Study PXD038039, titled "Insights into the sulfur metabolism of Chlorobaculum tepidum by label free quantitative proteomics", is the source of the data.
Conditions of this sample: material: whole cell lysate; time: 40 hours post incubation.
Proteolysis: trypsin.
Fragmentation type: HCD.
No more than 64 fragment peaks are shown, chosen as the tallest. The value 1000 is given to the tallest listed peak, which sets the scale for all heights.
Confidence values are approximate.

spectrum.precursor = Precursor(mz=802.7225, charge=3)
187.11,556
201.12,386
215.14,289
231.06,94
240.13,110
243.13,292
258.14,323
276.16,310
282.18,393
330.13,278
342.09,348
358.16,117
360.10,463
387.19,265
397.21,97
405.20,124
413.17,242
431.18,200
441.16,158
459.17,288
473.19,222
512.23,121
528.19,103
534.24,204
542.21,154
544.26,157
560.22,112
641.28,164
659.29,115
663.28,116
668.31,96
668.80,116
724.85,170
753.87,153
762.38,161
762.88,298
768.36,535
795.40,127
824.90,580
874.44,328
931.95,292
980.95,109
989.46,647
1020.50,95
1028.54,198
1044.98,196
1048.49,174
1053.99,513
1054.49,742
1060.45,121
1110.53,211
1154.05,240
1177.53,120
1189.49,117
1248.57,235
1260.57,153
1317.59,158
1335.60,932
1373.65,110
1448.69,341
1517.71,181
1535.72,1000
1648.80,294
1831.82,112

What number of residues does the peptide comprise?
21 amino acid residues.

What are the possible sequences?
* VSIEDDVISISAERTQEEEEK | 99%

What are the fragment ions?
b2 187.11
SI internal 201.12
IE-CO internal 215.14
DD internal 231.06
IE internal 243.13
y2-H2O 258.14
y2 276.16
b3-H2O 282.18
DDV internal 330.13
EDD-H2O internal 342.09
IED internal 358.16
EDD internal 360.10
y3-H2O 387.19
y3 405.20
EDDV internal 459.17
IEDD internal 473.19
y4 534.24
b5 544.26
b6-H2O 641.28
b6 659.29
y5 663.28
y11++ 668.31
y11++ isotope 668.80
y12++ 724.85
y13++ 768.36
y14++ 824.90
y15++ 874.44
y16++ 931.95
y17-NH3++ 980.95
y17++ 989.46
y18-H2O++ 1044.98
y8 1048.49
y18++ 1053.99
y18++ isotope 1054.49
y19++ 1110.53
y20++ 1154.05
y9 1177.53
y10 1248.57
y11-H2O 1317.59
y11 1335.60
y12 1448.69
y13-H2O 1517.71
y13 1535.72
y14 1648.80

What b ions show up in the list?
b2, b5 and b6.